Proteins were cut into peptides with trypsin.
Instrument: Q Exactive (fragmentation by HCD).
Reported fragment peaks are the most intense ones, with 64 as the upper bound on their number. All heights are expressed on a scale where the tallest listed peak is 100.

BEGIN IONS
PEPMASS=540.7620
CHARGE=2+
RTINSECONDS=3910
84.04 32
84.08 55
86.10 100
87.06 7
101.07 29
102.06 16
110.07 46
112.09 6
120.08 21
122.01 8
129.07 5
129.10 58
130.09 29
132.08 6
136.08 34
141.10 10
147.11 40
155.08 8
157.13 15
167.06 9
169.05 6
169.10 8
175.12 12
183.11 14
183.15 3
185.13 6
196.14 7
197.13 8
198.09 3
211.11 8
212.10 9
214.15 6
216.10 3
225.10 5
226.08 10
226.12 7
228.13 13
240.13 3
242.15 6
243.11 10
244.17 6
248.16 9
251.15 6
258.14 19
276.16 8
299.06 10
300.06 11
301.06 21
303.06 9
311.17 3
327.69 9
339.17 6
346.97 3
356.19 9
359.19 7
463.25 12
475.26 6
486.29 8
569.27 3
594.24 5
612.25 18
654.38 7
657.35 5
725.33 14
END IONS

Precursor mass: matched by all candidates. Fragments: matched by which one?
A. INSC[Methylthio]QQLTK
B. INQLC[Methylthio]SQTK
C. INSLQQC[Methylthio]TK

The answer is B, INQLC[Methylthio]SQTK.

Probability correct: 99%
Peak identities: 84.04 [Imm-Q-NH3]; 84.08 [Imm-K-NH3]; 86.10 [Imm-L/I]; 87.06 [Imm-N]; 101.07 [Imm-Q]; 129.10 [y1-H2O]; 130.09 [y1-NH3]; 147.11 [y1]; 211.11 [b2-NH3]; 228.13 [b2]; 248.16 [y2]; 339.17 [b3-NH3]; 356.19 [b3]; 359.19 [y3-NH3]; 463.25 [y4]; 594.24 [y5-H2O]; 612.25 [y5]; 725.33 [y6]